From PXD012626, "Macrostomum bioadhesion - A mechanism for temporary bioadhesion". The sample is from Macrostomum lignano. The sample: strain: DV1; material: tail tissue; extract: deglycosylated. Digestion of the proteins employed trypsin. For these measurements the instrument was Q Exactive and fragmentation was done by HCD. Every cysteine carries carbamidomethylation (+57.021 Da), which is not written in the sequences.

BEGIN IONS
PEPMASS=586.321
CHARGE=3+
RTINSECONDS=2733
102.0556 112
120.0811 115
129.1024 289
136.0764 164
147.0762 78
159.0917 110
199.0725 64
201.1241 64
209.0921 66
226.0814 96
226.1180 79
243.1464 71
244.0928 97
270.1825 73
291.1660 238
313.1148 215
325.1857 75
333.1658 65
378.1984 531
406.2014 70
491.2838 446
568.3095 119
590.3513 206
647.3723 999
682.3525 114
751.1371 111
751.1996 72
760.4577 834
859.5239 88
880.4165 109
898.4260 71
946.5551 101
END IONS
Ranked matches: {"NKDPLNESVIGVLSGSK": "almost certain"}
Bonds covered: 11 of 16 | Precursor neutral mass: 1755.941 Da
Peak identities: y7+ 647.37, y8+ 760.46, y4+ 378.20, y5+ 491.28, y1-H2O+ 129.10, y3+ 291.17, y6+ 590.35, b5+ 568.31, b6+ 682.35, immonium E 102.06, b8-H2O+ 880.42, y10+ 946.56, internal NE 244.09, internal NE-H2O 226.08, y9+ 859.52, b2-NH3+ 226.12, internal PLN 325.19, internal VIG 270.18, b8+ 898.43, b2+ 243.15, b7++ 406.20, b6-NH3++ 333.17, internal LS 201.12